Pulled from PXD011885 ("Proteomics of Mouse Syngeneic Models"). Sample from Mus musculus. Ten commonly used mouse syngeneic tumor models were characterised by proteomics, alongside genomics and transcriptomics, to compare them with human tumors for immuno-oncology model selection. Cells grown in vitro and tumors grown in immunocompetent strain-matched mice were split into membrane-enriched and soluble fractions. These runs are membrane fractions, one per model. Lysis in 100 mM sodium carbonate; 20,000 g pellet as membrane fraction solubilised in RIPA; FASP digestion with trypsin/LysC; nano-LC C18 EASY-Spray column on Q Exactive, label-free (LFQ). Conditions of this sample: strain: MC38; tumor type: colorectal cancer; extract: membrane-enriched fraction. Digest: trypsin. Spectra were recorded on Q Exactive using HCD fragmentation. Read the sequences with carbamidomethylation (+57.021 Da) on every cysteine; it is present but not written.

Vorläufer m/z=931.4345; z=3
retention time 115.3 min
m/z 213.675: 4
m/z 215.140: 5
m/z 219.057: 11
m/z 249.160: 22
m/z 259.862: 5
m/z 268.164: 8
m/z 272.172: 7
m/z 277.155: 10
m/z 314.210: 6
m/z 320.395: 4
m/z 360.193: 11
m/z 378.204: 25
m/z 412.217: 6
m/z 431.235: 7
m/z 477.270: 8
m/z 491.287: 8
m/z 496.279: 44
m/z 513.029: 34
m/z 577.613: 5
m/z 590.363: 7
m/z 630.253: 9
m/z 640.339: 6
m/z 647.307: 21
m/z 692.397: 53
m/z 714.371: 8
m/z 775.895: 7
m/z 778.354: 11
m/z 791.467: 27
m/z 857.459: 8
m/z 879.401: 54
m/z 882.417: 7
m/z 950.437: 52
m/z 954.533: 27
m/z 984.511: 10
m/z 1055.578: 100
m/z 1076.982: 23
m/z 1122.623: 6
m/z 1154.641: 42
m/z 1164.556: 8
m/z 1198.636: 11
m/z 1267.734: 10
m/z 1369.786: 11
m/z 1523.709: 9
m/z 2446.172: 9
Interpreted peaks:
- 431.235: y3+ +QQR
- 647.307: y5+ +TD
- 778.354: y6+ +M
- 879.401: y7+ +T
- 950.437: y8+ +A
- 1164.556: y10+ +TL
- 1523.709: y13+ +PFD
- 1076.982: y18++
- 412.217: b5+
- 640.339: b7+ +LD
- 268.164: internal-PGL
- 496.279: internal-PGLLD
- 630.253: internal-PCEKD
Likeliest peptide: GSPGLLDPCEKDPFDTLATMTDQQR
Estimated confidence: strong, 90%
Chemical formula: C117H186N32O43S2
Monoisotopic mass: 2791.2793 Da
Precursor mass error: +0.9 ppm
Cleavages seen: 9 of 24
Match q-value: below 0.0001
Species: Mus musculus
Residues whose order the peaks leave open: G1-L5, L6-D7, P8-D12, P13-D15, T16-L17, T21-D22, Q23-R25